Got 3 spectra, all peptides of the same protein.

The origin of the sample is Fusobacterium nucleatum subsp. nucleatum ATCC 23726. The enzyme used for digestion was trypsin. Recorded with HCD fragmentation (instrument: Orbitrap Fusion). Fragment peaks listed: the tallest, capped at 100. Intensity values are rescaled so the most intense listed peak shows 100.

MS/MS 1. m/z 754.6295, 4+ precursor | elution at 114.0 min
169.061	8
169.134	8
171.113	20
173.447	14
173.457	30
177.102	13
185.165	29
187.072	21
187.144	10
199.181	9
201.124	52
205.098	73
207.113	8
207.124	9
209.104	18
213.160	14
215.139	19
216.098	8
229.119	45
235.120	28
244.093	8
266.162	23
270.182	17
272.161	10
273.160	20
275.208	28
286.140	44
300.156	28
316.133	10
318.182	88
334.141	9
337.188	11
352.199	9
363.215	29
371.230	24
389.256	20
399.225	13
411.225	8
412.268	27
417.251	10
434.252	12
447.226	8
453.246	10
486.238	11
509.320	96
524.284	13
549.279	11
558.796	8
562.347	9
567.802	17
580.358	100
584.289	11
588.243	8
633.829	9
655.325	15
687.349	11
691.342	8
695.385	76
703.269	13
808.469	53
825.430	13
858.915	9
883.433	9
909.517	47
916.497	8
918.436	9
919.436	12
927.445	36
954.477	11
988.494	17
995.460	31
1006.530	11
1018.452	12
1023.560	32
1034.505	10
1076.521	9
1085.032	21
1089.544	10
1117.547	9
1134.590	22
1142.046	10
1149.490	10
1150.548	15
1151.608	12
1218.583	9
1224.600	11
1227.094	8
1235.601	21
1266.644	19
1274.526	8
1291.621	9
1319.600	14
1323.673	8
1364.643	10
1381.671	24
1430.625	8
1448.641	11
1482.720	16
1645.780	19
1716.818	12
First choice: FGIVEGLMTTIHAYTN[Deamidated]DQNTLDAPHKK [99%]
Ions assigned:
275.208  y2
412.268  y3
509.320  y4
580.358  y5
695.385  y6
808.469  y7
909.517  y8
1023.560  y9
1266.644  y11
633.829  y11 2+
1381.671  y12
691.342  y12 2+
1482.720  y13
1645.780  y14
1716.818  y15
858.915  y15 2+
927.445  y16 2+
1034.505  y18 2+
1085.032  y19 2+
1150.548  y20 2+
1235.601  y22 2+
205.098  b2
318.182  b3
417.251  b4
1218.583  b22 2+
1006.530  y9-NH3
1134.590  y10-NH3
567.802  y10-NH3 2+
1364.643  y12-NH3
918.436  y16-H2O 2+
1076.521  y19-NH3 2+
1142.046  y20-NH3 2+
1227.094  y22-NH3 2+
1291.621  y23-NH3 2+
177.102  a2
389.256  a4
169.061  internal EG-H2O
171.113  internal GI
185.165  internal IV-CO
187.072  internal EG
187.144  internal TI-CO
201.124  internal VE-CO
207.124  internal PH-CO
209.104  internal HA
213.160  internal IV
215.139  internal TI
216.098  internal NT
229.119  internal VE
235.120  internal PH
244.093  internal DQ
266.162  internal HK
270.182  internal GIV
286.140  internal VEG
300.156  internal EGL
316.133  internal MTT-H2O
334.141  internal MTT
352.199  internal TIH
363.215  internal PHK
399.225  internal GIVE
434.252  internal APHK
447.226  internal LMTT
453.246  internal TTIH

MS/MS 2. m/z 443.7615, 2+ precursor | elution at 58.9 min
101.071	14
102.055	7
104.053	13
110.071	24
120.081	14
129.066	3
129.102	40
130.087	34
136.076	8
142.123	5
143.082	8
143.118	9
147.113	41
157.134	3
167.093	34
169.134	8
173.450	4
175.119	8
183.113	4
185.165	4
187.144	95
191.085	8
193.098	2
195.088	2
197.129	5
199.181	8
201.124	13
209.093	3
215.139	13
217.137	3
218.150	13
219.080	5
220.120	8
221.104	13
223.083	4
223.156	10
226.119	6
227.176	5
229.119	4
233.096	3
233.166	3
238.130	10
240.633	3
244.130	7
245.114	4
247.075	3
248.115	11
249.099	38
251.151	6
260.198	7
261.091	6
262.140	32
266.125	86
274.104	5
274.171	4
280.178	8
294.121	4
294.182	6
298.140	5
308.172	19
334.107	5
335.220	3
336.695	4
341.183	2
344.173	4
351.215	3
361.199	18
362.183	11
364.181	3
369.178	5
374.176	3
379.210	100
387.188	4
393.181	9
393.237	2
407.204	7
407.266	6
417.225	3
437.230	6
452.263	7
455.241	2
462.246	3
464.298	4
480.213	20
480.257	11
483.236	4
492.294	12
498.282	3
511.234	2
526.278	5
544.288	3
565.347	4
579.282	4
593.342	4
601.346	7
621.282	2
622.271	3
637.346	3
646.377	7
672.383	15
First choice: TLAH[Carbamidomethyl]LFK [90%]
Ions assigned:
147.113  y1
294.182  y2
407.266  y3
601.346  y4
672.383  y5
336.695  y5 2+
393.237  y6 2+
215.139  b2
480.257  b4
240.633  b4 2+
593.342  b5
129.102  y1-H2O
130.087  y1-NH3
197.129  b2-H2O
462.246  b4-H2O
187.144  a2
452.263  a4
565.347  a5
379.210  internal LAH[Carbamidomethyl]
455.241  internal H[Carbamidomethyl]LF
492.294  internal LAH[Carbamidomethyl]L
526.278  internal AH[Carbamidomethyl]LF
110.071  H immonium
120.081  F immonium

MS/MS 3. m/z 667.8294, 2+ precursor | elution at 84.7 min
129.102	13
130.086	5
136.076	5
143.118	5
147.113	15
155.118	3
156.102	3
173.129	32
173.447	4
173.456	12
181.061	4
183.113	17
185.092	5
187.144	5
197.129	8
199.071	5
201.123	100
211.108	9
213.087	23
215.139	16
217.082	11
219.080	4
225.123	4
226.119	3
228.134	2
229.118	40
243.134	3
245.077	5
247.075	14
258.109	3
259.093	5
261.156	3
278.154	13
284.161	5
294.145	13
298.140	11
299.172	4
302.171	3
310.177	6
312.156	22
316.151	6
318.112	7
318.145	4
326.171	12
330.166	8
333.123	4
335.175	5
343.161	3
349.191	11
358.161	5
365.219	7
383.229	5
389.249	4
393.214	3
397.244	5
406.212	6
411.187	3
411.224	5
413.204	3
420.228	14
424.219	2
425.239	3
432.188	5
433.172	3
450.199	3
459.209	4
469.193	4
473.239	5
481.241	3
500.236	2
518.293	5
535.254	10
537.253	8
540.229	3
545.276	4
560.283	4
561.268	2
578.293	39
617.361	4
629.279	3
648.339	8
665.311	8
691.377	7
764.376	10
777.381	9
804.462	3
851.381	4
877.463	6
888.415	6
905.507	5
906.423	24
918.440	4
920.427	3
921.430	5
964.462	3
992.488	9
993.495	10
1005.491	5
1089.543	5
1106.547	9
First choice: EVTVEEIN[Deamidated]AAMK [99%]
Ions assigned:
147.113  y1
278.154  y2
349.191  y3
420.228  y4
535.254  y5
648.339  y6
777.381  y7
906.423  y8
1005.491  y9
1106.547  y10
229.118  b2
330.166  b3
129.102  y1-H2O
130.086  y1-NH3
888.415  y8-H2O
211.108  b2-H2O
312.156  b3-H2O
411.224  b4-H2O
201.123  a2
302.171  a3
258.109  internal N[Deamidated]AA
358.161  internal VEE
459.209  internal TVEE

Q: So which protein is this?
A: Glyceraldehyde-3-phosphate dehydrogenase (gap, D5RAR0).

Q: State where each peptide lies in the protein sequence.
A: TLAHLFK (40-46), FGIVEGLMTTIHAYTNDQNTLDAPHKK (167-193), EVTVEEINAAMK (252-263).

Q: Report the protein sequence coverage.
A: 14% coverage, from 46 of 335 residues.